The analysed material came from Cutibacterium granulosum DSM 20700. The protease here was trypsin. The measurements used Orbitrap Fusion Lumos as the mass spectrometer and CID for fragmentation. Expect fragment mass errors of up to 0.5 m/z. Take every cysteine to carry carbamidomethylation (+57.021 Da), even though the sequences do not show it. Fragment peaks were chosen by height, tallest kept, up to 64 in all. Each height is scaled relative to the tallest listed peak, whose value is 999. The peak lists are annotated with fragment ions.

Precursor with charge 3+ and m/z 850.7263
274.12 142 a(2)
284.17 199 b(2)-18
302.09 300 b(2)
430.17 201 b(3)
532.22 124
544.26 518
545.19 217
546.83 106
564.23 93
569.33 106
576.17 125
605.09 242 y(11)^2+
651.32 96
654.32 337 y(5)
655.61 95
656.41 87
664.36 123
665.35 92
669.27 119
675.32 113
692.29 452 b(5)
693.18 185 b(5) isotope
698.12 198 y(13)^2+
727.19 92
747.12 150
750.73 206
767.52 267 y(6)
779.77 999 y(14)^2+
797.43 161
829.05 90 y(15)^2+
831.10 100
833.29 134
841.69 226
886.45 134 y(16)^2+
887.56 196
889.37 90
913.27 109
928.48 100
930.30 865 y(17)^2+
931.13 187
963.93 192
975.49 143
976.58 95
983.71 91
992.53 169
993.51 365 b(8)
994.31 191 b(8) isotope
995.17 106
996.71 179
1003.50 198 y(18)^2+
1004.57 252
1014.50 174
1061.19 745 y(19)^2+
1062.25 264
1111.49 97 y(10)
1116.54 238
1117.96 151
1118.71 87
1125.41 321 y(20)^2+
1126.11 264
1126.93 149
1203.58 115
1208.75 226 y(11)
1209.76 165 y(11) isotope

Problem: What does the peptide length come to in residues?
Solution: Residues: 22.

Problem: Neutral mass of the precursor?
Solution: 2549.157 Da, obtained as 3 × (m/z − 1.00728).

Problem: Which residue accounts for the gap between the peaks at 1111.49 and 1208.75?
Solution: Between the peaks lies a gap of 97.26, matching proline (P), for which the residue mass is 97.05.

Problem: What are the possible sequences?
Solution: DWQDFSDVYADPSSAVLPHSWK
Confidence: near certain, 99%

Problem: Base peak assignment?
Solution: m/z 779.77 is labelled y(14)^2+, which refers to the last 14 residues (YADPSSAVLPHSWK), charge 2+.